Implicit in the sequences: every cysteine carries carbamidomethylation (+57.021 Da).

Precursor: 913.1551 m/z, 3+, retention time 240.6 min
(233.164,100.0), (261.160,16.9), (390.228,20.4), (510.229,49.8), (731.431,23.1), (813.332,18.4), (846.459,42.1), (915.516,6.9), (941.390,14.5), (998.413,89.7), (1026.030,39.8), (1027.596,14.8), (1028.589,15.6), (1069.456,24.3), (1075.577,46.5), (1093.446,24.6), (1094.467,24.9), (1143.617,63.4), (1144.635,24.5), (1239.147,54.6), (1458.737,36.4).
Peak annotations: 233.164 [a2], 261.160 [b2], 390.228 [y4], 731.431 [y7], 846.459 [y8], 1026.030 [y20++], 1075.577 [y21++], 1143.617 [y11], 1239.147 [y25++], 1458.737 [y14]
Interpretation: IFGGNVVAAISHLGEEPSIN[+0.9840]DLIGSVK
Certainty: 0.90
Theoretical neutral mass: 2736.4334 Da
Backbone bonds with an ion: 8 of 26
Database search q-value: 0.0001
Organism: Pseudomonas putida
Observed mass: 2736.443 Da

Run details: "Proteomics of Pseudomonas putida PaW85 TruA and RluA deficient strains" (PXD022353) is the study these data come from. The origin of the sample is Pseudomonas putida KT2440. The sample: strain: PaW85 (KT2440 isogenic); material: whole cells; genotype: wild type; medium: M9 glucose + casamino acids; time: mid-log phase. The proteins were cleaved with trypsin. Recorded on LTQ Orbitrap XL.